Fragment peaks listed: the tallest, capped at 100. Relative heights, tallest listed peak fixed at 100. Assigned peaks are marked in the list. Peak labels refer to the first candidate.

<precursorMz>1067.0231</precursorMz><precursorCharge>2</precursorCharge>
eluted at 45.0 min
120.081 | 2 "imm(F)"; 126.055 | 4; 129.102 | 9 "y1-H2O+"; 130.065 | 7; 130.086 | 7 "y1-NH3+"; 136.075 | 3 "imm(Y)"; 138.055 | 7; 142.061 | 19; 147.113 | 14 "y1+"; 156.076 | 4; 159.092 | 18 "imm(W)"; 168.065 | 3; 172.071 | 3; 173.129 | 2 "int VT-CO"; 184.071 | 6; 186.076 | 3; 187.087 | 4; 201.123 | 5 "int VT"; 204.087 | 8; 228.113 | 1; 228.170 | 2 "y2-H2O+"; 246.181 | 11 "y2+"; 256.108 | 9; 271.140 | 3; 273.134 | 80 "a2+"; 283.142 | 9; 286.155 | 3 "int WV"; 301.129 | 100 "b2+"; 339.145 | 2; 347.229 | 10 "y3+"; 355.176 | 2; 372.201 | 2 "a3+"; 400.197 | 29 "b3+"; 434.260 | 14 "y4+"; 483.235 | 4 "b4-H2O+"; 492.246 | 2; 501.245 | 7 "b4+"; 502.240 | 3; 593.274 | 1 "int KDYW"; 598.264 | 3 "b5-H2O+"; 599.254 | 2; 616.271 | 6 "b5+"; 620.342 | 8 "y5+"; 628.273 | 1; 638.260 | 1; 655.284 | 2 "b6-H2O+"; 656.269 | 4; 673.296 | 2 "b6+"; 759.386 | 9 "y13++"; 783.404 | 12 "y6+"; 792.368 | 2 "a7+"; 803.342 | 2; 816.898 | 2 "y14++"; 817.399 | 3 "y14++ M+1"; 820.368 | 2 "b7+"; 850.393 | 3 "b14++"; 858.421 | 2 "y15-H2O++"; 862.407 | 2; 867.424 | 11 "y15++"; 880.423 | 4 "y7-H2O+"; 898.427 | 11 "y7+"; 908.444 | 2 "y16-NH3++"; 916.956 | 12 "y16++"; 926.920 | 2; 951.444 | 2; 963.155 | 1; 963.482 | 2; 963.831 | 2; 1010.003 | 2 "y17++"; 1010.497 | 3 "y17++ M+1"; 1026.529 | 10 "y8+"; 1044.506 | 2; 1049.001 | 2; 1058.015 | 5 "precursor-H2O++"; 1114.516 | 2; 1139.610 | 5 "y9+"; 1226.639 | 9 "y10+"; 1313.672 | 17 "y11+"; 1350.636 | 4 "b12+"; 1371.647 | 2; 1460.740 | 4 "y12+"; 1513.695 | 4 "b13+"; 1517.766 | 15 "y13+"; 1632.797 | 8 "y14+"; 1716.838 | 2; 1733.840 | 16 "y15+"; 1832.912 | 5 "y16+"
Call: [Carbamidomethyl]-GWVTDGFSSLKDYWSTVK, 0.55

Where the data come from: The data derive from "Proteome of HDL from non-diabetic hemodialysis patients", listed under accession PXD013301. The sample was taken from Homo sapiens. Experimental condition: material: HDL from plasma; clinical group: hemodialysis, non-diabetic. Digestion protease: trypsin. Spectrometer: Q Exactive.